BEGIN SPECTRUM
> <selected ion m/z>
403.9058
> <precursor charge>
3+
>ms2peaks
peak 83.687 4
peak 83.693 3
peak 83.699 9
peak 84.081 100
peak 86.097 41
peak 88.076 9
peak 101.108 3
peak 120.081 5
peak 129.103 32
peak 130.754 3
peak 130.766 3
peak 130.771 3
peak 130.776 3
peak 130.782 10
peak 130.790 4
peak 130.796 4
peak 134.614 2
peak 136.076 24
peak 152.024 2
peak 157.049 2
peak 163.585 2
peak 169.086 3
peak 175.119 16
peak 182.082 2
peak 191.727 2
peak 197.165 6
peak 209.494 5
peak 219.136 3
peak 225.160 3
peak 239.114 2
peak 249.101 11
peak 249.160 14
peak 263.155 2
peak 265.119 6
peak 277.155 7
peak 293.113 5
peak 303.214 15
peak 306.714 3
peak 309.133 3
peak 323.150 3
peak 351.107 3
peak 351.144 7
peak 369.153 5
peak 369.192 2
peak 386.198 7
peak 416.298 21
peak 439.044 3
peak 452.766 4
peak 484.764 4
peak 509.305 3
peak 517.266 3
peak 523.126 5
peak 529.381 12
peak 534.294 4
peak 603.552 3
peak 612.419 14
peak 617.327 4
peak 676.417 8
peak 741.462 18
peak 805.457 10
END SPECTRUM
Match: KLYEM[+15.9949]ILKR
ID confidence: secure
Modified residues: oxidation on M5
Matched intensity: 58%
Bonds covered: 7 of 8
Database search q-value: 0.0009
Observed mass: 1208.696 Da
Stretches of unproven order: K1-L2
Peaks accounted for: 175.119 -> y1 | 303.214 -> y2 | 416.298 -> y3 | 529.381 -> y4 | 676.417 -> y5 | 805.457 -> y6 | 484.764 -> y7^2 | 534.294 -> b4 | 612.419 -> y5-64 | 741.462 -> y6-64 | 452.766 -> y7-64^2 | 225.160 -> b2-17 | 517.266 -> b4-17 | 617.327 -> b5-64 | 101.108 -> a1 | 84.081 -> K-17 immonium | 86.097 -> L/I immonium | 136.076 -> Y immonium

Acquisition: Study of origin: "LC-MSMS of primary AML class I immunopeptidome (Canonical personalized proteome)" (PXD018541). Origin (species): Homo sapiens. Conditions of this sample: material: leukemic blasts; clinical group: acute myeloid leukemia; extract: MHC class I peptides. Was there a digestion step? No, the peptides were measured without protease treatment. Instrument | Q Exactive HF.